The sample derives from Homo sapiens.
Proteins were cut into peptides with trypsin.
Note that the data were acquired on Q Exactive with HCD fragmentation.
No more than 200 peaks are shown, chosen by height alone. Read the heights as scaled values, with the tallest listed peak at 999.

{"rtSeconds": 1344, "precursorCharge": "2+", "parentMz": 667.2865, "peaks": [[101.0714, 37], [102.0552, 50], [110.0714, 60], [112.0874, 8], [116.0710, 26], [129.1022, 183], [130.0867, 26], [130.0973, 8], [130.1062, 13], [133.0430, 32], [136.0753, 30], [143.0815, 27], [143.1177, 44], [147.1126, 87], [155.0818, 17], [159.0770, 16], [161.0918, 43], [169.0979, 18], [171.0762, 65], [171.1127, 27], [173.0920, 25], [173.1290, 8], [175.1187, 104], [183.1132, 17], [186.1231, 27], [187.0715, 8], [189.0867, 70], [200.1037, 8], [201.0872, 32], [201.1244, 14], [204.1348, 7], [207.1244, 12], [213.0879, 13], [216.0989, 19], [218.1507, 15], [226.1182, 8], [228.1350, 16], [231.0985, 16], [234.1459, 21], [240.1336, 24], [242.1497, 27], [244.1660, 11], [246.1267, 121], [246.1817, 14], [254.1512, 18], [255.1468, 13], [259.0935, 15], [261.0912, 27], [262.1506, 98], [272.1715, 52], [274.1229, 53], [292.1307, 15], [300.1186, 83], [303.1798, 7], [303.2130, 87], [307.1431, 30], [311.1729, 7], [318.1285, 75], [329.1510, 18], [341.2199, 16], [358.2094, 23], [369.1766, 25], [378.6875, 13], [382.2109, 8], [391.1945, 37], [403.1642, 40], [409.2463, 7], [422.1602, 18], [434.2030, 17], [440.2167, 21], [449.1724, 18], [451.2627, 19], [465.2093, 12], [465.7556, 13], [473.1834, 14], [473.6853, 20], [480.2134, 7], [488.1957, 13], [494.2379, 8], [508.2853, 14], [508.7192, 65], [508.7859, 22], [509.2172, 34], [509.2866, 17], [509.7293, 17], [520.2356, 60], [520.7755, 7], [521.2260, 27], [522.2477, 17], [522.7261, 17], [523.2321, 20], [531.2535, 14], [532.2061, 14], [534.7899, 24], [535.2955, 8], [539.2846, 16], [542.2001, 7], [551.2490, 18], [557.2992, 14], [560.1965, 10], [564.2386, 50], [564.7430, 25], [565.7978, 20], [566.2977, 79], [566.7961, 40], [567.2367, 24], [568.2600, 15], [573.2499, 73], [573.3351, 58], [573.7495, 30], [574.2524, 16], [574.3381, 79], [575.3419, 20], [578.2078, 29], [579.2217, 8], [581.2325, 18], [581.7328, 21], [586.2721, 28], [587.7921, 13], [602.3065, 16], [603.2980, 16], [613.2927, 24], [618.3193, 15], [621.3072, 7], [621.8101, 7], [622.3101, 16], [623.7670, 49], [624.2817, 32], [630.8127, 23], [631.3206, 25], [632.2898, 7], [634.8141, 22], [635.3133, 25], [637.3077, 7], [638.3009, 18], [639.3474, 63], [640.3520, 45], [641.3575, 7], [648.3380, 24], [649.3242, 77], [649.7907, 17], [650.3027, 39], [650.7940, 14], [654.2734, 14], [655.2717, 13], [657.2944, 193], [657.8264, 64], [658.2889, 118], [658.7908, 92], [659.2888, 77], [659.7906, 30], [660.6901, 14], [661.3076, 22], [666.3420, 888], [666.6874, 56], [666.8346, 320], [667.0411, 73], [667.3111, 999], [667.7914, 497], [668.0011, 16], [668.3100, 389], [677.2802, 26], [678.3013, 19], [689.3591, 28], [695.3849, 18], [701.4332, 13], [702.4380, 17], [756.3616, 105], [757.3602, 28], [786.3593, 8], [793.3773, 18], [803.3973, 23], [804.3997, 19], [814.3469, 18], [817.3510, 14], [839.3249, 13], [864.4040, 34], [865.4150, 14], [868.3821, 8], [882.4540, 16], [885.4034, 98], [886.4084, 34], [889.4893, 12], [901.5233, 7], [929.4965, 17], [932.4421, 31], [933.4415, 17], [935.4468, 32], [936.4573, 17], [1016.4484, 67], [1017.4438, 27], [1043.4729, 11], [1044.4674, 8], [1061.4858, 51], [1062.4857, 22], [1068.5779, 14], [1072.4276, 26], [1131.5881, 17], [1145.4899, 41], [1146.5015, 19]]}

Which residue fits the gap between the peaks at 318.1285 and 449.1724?
Gap 131.0439: methionine (M), residue mass 131.0405.

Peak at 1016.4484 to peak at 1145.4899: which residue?
Between the peaks lies a gap of 129.0415, matching glutamate (E), for which the residue mass is 129.0426.

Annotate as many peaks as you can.
y_1 +R at 175.12, y_2 +S at 262.15, y_3 +E at 391.19, y_4 +E at 520.24, y_5 +H at 657.29, y_5++ at 329.15, y_6 +V at 756.36, y_6++ at 378.69, y_7 +E at 885.40, y_8 +M at 1016.45, y_8++ at 508.72, y_9 +E at 1145.49, y_9++ at 573.25, y_10++ +T at 623.77, b_2 +ST at 189.09, b_3 +E at 318.13, b_4 +M at 449.17, b_5 +E at 578.21, b_6 +V at 677.28, b_7 +H at 814.35, b_9 +EE at 1072.43, y_7-NH3 at 868.38, y_7-H2O++ at 434.20, y_9-H2O++ at 564.24, b_2-H2O at 171.08, b_3-H2O at 300.12, b_5-H2O at 560.20, a_2 at 161.09, precursor-H2O++ at 658.29, immonium E at 102.06, immonium H at 110.07, immonium R-NH3 at 112.09, y_8++ M+1 at 509.22, y_9-H2O++ M+1 at 564.74, y_9++ M+1 at 573.75, y_9++ M+2 at 574.25, precursor-H2O++ M+1 at 658.79, precursor-H2O++ M+2 at 659.29, precursor-H2O++ M+3 at 659.79, y_6 M+1 at 757.36, y_7 M+1 at 886.41, y_8 M+1 at 1017.44, y_9 M+1 at 1146.50

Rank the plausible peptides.
STEMEVHEESR
Confidence: very strong, 99%
Other candidates: none in contention